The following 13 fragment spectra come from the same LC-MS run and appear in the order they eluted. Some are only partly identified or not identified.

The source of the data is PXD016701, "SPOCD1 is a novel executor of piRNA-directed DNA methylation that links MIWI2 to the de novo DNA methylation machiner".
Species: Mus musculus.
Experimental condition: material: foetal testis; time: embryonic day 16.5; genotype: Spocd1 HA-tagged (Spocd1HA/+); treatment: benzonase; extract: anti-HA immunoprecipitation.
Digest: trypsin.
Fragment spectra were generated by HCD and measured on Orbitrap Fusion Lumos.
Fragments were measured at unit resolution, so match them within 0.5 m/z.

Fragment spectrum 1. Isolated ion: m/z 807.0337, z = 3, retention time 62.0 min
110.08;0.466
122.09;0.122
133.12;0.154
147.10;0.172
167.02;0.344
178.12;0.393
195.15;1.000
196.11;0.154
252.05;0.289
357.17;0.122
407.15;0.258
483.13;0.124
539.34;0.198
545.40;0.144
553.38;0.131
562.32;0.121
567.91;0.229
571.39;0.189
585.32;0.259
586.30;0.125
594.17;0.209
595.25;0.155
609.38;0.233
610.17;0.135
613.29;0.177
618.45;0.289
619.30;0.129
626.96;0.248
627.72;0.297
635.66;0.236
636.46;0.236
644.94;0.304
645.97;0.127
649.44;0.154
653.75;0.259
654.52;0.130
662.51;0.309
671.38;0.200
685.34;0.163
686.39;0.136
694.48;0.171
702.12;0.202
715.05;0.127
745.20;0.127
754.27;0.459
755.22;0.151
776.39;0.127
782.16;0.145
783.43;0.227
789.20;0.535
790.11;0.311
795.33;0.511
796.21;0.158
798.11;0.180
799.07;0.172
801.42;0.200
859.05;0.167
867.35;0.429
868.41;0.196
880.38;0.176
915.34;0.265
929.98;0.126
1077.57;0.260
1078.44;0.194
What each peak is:
y5 594.17
y6 754.27
y7 867.35
y9 1077.57
y9++ 539.34
y15++ 859.05
b2 195.15
b3 252.05
b8 789.20
b11++ 585.32
b12++ 635.66
b13++ 671.38
b15++ 776.39
b13-H2O++ 662.51
a2 167.02
imm H 110.08
y6 M+1 755.22
b8 M+1 790.11
y7 M+1 868.41
y9 M+1 1078.44
Suggested sequence: GHGTGYESENHTAPILC[+57.0215]GAQYR as its M+1 isotope (0.90)
Explained intensity: 43%; Protein's organism: Mus musculus

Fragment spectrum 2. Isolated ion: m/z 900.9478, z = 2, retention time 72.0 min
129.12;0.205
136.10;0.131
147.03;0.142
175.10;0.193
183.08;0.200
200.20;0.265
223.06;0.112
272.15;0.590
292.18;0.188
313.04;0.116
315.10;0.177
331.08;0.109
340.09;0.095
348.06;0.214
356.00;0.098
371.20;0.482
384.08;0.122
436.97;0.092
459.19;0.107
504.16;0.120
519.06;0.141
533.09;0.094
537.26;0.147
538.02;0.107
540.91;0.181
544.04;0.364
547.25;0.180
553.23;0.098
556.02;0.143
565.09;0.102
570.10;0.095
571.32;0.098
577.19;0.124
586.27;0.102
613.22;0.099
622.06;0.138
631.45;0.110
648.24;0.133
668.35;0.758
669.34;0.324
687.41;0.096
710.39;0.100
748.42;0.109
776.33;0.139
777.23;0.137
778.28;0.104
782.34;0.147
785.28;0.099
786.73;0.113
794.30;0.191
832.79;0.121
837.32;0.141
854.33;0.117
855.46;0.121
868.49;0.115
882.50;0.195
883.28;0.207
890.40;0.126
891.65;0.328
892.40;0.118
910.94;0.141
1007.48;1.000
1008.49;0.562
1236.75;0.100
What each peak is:
y1 175.10
y2 272.15
y3 371.20
y5 571.32
y6 668.35
y7 782.34
y9 1007.48
y11 1236.75
b2 200.20
b3 315.10
b5 565.09
b7 794.30
b2-NH3 183.08
b4-H2O 384.08
b5-H2O 547.25
b7-H2O 776.33
a5 537.26
parent-H2O++ 891.65
imm Y 136.10
y6 M+1 669.34
y9 M+1 1008.49
Suggested sequence: AQDSYQTPQNPSIVPR (0.99)
Mass error: +0.5 ppm; Explained intensity: 52%; Protein's organism: Mus musculus

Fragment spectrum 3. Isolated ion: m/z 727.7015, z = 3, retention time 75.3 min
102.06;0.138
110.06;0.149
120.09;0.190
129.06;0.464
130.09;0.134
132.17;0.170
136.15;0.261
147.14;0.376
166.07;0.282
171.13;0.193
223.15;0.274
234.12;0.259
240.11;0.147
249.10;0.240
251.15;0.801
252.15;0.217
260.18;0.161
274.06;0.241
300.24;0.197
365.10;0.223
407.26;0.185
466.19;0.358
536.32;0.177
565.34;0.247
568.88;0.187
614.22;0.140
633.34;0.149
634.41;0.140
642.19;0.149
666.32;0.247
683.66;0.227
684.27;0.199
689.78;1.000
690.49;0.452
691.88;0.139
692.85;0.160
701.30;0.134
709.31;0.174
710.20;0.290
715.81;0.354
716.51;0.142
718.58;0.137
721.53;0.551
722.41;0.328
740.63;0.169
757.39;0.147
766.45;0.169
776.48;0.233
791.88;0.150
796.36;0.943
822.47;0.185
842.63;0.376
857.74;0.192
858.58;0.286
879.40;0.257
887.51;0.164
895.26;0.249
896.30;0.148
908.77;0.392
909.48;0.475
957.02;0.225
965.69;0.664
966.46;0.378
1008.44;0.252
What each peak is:
y1 147.14
y2 260.18
y3 407.26
y4 536.32
y7 879.40
y8 1008.44
y9++ 568.88
y10++ 633.34
y14++ 776.48
y15++ 857.74
y16++ 908.77
y17++ 965.69
y18+++ 689.78
b2 251.15
b3 365.10
b4 466.19
b14++ 766.45
b16++ 887.51
y1-H2O 129.06
b13-H2O++ 692.85
a2 223.15
b7 or b14-H2O++ 757.39
parent-H2O+++ 721.53
imm H 110.06
imm F 120.09
imm Y 136.15
Suggested sequence: LHNTYAGASEKETELEFLK as its M+1 isotope (0.99)
Explained intensity: 47%; Protein's organism: Mus musculus

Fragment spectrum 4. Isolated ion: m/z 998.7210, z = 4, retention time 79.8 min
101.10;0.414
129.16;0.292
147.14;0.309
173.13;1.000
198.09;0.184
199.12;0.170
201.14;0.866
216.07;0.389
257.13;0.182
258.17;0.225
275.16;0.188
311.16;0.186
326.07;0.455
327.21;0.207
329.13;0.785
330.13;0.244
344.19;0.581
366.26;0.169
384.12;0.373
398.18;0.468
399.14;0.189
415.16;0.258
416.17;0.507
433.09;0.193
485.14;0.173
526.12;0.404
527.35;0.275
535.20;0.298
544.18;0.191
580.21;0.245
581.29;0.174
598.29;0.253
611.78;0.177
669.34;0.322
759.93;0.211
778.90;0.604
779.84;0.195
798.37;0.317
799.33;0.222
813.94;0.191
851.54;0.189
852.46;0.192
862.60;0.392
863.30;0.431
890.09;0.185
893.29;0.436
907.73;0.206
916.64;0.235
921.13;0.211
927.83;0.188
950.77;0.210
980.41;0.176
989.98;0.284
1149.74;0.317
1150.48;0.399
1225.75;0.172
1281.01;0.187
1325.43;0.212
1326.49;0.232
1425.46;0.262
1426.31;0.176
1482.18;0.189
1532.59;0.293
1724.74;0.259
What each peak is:
y1 147.14
y2 275.16
y4 535.20
y7 893.29
y10++ 611.78
y11++ 669.34
y13++ 813.94
y14++ 863.30
y15++ 927.83
y19+++ 759.93
y20+++ 778.90
y23++ 1325.43
y25++ 1425.46
y25+++ 950.77
y26++ 1482.18
y27++ 1532.59
y31+++ 1149.74
b2 201.14
b2++ 101.10
b3 329.13
b4 416.17
b5 544.18
y2-H2O 257.13
y2-NH3 258.17
b3-H2O 311.16
b4-H2O 398.18
b5-H2O 526.12
a2 173.13
y1-H2O or y2-H2O++ 129.16
y22-NH3++ or y22-H2O++ 1281.01
Suggested sequence: SLQSQPGTQTLAEAEDGPPTKQVC[+57.0215]EDSLETEKMEQK as its M+2 isotope (0.95)
Explained intensity: 55%; Protein's organism: Mus musculus

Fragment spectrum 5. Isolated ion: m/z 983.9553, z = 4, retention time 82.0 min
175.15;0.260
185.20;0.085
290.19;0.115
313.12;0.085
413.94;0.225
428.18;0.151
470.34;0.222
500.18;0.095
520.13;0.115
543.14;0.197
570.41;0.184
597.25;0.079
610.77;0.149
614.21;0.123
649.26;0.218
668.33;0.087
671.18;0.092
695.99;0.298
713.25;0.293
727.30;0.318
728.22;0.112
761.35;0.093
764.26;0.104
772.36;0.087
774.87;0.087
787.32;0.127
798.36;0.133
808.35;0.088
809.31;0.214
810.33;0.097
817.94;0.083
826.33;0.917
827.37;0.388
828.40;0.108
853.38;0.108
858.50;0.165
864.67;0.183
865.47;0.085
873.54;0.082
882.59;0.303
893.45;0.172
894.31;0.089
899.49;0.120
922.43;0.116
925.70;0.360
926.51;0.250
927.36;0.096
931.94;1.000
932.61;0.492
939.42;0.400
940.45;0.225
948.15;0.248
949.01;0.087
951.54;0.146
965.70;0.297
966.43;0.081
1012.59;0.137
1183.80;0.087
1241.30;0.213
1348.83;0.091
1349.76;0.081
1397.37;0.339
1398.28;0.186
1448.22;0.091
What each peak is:
y1 175.15
y2 290.19
y4 520.13
y5 649.26
y6 764.26
y10++ 610.77
y11++ 668.33
y15++ 882.59
y16++ 948.15
y17++ 1012.59
y23++ 1348.83
y23+++ 899.49
y24++ 1397.37
y24+++ 931.94
y25+++ 965.70
b7 727.30
b8 826.33
b9 939.42
b8-H2O 808.35
b8-NH3 809.31
b9-NH3 922.43
a8 798.36
y20++ or b22-H2O++ 1183.80
y21++ or y33+++ 1241.30
b7 M+1 728.22
b8-NH3 M+1 810.33
b8 M+1 827.37
b9 M+1 940.45
Suggested sequence: LPADSENVLVTPSQDDQVEMSQNVDKAKEDETEDR as its M+1 isotope (0.98)
Explained intensity: 56%

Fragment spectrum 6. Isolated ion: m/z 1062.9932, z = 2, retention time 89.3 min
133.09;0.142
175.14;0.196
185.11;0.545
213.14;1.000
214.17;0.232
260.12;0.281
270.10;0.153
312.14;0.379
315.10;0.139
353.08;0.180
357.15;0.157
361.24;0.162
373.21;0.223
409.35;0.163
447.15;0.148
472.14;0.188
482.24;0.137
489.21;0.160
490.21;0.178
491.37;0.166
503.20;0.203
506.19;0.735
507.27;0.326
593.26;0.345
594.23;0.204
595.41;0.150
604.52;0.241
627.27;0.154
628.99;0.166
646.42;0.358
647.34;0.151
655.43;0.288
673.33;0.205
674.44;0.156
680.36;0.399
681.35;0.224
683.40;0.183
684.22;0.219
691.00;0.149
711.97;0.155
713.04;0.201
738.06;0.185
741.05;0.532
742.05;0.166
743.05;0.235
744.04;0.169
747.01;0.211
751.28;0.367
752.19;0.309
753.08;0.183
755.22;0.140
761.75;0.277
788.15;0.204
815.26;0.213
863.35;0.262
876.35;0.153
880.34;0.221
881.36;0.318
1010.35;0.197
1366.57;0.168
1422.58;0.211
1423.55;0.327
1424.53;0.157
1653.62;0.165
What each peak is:
y1 175.14
y4 506.19
y5 593.26
y6 680.36
y7 751.28
y8 880.34
y13++ 683.40
y14 1422.58
y14++ 711.97
b2 213.14
b3 312.14
b4 472.14
y4-NH3 489.21
y8-NH3 863.35
b6-H2O 684.22
a2 185.11
y4 M+1 507.27
y6 M+1 681.35
Suggested sequence: VLVC[+57.0215]TEGPAGMEEASSPSFR as its M+1 isotope (0.99)
Explained intensity: 39%; Protein's organism: Mus musculus

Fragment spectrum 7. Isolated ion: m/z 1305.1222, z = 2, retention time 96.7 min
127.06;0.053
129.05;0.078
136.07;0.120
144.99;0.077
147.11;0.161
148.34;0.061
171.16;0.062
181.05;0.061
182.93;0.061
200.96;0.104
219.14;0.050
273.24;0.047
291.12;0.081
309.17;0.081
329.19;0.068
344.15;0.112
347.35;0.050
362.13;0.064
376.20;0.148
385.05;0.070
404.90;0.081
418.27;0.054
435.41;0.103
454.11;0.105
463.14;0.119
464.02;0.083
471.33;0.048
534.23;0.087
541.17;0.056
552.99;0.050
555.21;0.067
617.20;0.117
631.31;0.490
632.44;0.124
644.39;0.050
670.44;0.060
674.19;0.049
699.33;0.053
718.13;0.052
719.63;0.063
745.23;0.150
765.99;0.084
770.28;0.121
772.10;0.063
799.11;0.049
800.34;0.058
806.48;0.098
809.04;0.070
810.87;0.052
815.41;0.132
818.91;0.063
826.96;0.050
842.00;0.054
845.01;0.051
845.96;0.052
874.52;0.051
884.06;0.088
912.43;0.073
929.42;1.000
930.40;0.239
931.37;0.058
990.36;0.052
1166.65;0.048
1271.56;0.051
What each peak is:
y1 147.11
y4 376.20
y6 534.23
y7 631.31
y8 745.23
y10 929.42
b3 362.13
b4 463.14
b6 674.19
y1-H2O 129.05
y9-NH3 815.41
y10-NH3 912.43
b2-H2O 181.05
b3-H2O 344.15
b7-H2O 770.28
a2 171.16
imm Y 136.07
y7 M+1 632.44
y10 M+1 930.40
Suggested sequence: TPYTPNNQYQMLLDPSNPSAGTAK as its M+1 isotope (0.90)
Explained intensity: 54%; Protein's organism: Mus musculus

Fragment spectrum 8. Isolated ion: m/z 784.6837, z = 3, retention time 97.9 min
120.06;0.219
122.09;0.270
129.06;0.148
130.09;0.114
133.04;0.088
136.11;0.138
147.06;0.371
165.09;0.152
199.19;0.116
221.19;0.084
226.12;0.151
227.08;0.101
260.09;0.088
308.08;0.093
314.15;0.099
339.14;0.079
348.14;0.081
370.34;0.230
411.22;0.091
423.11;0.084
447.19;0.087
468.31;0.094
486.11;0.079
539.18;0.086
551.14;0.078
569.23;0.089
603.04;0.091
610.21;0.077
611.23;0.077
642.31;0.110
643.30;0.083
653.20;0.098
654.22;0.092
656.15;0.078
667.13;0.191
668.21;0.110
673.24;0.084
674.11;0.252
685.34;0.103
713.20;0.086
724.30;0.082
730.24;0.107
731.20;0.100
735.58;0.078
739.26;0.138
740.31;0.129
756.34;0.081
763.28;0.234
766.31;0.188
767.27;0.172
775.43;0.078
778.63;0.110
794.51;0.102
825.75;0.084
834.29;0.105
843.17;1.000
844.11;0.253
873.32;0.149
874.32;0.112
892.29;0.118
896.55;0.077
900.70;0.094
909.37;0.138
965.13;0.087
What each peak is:
y1 147.06
y2 260.09
y12++ 794.51
y13++ 843.17
y14++ 900.70
y15++ 965.13
y17+++ 735.58
b2 308.08
b3 423.11
b5 667.13
b7 892.29
y1-H2O 129.06
y5-H2O 656.15
y10++ or y5 674.11
parent-H2O+++ 778.63
imm F 120.06
imm Y 136.11
Suggested sequence: M[+15.9949]C[+57.0215]DEDPQLFTYNFREELK as its M+1 isotope (0.99)
Explained intensity: 38%; Protein's organism: Mus musculus

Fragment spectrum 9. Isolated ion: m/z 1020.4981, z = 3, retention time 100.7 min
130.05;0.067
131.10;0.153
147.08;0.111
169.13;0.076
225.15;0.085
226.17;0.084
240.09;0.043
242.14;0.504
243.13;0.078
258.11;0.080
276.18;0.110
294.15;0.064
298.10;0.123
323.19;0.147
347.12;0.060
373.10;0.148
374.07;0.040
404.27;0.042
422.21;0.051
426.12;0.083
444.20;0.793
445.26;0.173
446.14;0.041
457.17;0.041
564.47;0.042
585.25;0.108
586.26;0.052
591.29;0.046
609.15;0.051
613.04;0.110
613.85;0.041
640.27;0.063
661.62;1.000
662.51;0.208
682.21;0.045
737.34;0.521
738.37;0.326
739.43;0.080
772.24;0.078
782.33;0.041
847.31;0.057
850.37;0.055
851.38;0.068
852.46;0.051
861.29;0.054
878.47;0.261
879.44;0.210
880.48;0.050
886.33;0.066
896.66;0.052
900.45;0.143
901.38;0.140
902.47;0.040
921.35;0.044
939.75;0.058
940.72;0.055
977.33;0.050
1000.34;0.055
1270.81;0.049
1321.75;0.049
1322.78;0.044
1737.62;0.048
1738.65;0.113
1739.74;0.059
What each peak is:
y1 147.08
y2 276.18
y3 347.12
y4 444.20
y6 640.27
y7 737.34
y8 900.45
y10++ 564.47
y11++ 613.04
y12 1321.75
y12++ 661.62
b2 242.14
b3 373.10
b14 1737.62
y1-NH3 130.05
y2-H2O 258.11
y4-H2O 426.12
b2-NH3 225.15
b3 M+1 374.07
y4 M+1 445.26
y12 M+1 1322.78
Suggested sequence: LQMFFANNHDQEFDPPKVYPPVPAEK as its M+1 isotope (0.98)
Explained intensity: 54%; Protein's organism: Mus musculus

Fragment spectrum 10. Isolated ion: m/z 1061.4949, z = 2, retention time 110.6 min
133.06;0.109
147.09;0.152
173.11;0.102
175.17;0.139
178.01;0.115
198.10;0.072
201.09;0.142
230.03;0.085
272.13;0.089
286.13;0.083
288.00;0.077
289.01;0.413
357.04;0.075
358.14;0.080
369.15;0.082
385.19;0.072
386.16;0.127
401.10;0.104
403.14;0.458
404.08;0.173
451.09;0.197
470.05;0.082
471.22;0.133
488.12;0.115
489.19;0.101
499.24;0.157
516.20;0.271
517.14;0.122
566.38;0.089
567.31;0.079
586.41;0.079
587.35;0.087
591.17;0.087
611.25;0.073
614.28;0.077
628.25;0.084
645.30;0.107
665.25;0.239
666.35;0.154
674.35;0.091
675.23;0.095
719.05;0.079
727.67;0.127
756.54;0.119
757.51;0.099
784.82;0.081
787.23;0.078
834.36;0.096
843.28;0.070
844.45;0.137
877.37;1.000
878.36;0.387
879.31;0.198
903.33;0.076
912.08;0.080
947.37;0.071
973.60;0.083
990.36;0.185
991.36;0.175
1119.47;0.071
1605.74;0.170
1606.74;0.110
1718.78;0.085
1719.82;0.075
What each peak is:
y1 175.17
y2 288.00
y3 451.09
y4 566.38
y5 665.25
y7 877.37
y8 990.36
y9 1119.47
y11++ 674.35
y13 1605.74
y14 1718.78
b2 289.01
b3 403.14
b4 516.20
b5 645.30
b7 903.33
b2-NH3 272.13
b3-H2O 385.19
b3-NH3 386.16
b4-NH3 499.24
b5-NH3 628.25
a1 133.06
a4 488.12
b3 M+1 404.08
b4 M+1 517.14
y7 M+1 878.36
y13 M+1 1606.74
y14 M+1 1719.82
Suggested sequence: C[+57.0215]QNIEEEVELPDVDYLR as its M+1 isotope (0.99)
Explained intensity: 59%

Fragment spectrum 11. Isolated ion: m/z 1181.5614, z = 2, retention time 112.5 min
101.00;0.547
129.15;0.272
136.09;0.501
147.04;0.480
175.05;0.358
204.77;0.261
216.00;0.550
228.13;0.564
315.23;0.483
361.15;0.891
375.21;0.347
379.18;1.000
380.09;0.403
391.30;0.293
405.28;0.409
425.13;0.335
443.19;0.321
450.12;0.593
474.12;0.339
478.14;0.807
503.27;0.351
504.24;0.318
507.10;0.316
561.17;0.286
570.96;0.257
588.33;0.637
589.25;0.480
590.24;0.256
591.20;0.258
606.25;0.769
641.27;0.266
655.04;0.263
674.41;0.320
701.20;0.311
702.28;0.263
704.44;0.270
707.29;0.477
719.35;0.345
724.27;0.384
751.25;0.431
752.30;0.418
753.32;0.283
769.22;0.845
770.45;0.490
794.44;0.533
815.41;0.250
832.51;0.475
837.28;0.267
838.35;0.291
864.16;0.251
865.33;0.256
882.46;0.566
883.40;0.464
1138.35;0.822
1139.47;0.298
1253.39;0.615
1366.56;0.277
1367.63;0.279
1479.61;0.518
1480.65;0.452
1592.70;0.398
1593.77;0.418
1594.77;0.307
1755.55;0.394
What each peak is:
y1 175.05
y3 375.21
y7 707.29
y8 794.44
y11 1138.35
y12 1253.39
y13 1366.56
y14 1479.61
y15 1592.70
y16 1755.55
b3 379.18
b4 478.14
b5 606.25
b6 769.22
b7 882.46
b3-H2O 361.15
b5-H2O 588.33
b6-H2O 751.25
b7-H2O 864.16
b7-NH3 865.33
y11-H2O++ or y11-NH3++ 561.17
y11 M+1 1139.47
y13 M+1 1367.63
y14 M+1 1480.65
y15 M+1 1593.77
Suggested sequence: YSQVQYILLDPSC[+57.0215]SGSGMLSR as its M+1 isotope (0.99)
Explained intensity: 48%; Protein's organism: Mus musculus

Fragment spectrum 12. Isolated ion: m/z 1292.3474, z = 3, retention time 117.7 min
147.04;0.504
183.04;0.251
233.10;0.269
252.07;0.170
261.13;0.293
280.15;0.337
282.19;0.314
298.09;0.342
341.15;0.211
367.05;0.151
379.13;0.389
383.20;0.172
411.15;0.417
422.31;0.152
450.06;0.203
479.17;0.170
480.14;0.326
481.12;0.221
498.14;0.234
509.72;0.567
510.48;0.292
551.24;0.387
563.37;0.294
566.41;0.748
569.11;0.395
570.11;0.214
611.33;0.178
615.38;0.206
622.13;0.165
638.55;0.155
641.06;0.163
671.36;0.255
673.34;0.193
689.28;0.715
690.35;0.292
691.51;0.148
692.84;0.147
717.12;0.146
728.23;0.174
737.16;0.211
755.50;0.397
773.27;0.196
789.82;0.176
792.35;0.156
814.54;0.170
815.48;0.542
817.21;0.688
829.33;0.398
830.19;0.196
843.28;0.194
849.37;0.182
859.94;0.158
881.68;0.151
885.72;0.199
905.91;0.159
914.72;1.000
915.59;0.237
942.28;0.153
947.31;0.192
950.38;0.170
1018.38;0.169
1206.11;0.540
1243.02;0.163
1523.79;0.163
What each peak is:
y1 147.04
y4 479.17
y6 689.28
y7 817.21
y10++ 551.24
y13++ 673.34
y16++ 815.48
y18++ 914.72
y19++ 950.38
y31++ 1523.79
b2 261.13
b6 671.36
b8 829.33
a2 233.10
y6 M+1 690.35
b8 M+1 830.19
Suggested sequence: IFPPESSAPAPLALPLSVTSAPTAVNSSAPADKPLSNMK as its M+1 isotope (0.60); else IFPPESSAPAPLALPLSVTSAPTAVN[+0.9840]SSAPADKPLSNMK (0.20)
A deamidated peptide is hard to tell from a heavier isotope of the unmodified one.

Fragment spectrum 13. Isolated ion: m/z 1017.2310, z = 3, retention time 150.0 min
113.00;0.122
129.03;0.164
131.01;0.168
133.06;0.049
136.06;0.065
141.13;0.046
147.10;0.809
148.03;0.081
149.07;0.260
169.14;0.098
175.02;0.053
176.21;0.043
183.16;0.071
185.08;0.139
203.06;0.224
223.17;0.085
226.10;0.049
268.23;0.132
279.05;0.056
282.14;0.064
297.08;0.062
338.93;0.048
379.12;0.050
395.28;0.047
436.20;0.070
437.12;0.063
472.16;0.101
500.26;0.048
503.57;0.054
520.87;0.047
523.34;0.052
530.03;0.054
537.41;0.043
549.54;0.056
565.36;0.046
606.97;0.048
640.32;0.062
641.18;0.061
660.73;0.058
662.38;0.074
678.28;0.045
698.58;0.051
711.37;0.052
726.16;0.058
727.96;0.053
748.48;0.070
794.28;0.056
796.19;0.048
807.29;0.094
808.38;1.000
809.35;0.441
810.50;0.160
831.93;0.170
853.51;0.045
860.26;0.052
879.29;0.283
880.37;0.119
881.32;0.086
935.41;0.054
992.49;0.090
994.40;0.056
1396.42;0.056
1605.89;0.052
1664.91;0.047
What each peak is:
y1 175.02
y4 472.16
y6 640.32
y7 711.37
y8 808.38
y9 879.29
y10 992.49
b2 169.14
b3 297.08
b3++ 149.07
b15 1605.89
b16++ 831.93
b3-H2O 279.05
a2 141.13
imm Y 136.06
y8 M+1 809.35
Suggested sequence: APQPPDLSLLAYEPLGPALLLAPAPAPAER as its M+1 isotope (0.90)
Explained intensity: 40%